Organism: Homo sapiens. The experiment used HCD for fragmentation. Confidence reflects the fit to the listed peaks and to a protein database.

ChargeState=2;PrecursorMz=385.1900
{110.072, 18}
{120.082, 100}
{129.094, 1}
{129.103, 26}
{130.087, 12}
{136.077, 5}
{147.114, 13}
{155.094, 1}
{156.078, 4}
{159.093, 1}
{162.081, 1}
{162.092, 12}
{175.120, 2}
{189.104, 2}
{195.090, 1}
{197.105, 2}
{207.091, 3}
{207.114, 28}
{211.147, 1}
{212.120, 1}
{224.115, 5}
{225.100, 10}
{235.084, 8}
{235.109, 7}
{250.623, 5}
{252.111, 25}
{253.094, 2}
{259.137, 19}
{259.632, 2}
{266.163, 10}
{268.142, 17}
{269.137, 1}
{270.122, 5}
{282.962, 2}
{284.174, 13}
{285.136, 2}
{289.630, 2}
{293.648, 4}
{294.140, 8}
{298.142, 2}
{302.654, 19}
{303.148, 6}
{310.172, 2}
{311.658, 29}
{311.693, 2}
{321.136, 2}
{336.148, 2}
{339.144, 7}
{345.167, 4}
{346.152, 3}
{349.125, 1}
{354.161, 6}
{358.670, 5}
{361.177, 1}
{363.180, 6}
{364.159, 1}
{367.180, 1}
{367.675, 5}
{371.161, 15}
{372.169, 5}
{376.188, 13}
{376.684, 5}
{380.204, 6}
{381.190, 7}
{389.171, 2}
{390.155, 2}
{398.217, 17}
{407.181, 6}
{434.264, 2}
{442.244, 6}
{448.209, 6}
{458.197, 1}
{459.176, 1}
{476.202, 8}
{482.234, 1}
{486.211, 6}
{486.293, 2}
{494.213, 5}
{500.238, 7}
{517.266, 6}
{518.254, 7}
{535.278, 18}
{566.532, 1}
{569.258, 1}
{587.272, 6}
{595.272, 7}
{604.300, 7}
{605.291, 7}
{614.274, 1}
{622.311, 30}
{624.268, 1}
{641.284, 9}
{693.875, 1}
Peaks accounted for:
147.11: y(1)
284.17: y(2)
398.22: y(3)
535.28: y(4)
268.14: y(4)^2+
622.31: y(5)
311.66: y(5)^2+
235.11: b(2)
372.17: b(3)
486.21: b(4)
129.10: y(1)-H2O
130.09: y(1)-NH3
266.16: y(2)-H2O
380.20: y(3)-H2O
381.19: y(3)-NH3
517.27: y(4)-H2O
518.25: y(4)-NH3
259.63: y(4)-NH3^2+
604.30: y(5)-H2O
302.65: y(5)-H2O^2+
303.15: y(5)-NH3^2+
354.16: b(3)-H2O
207.11: a(2)
376.19: parent-H2O^2+
376.68: parent-NH3^2+
197.11: internal-SH-CO
224.12: internal-HN-CO
225.10: internal-SH
252.11: internal-HN
339.14: internal-SHN
389.17: internal-HNH
476.20: internal-SHNH
110.07: Imm-H
120.08: Imm-F
Sequences that fit:
- FSHNHK (prob. 0.90)
Elemental formula: C34H48N12O9
Precursor error: -1.7 ppm
Matched intensity: 70%
Bond coverage: 5 of 5
From protein: Aldehyde dehydrogenase family 3 member A2 (ALDH3A2, P51648)
Residues: 364-369
Taxon: Homo sapiens
Order not shown by the fragments: none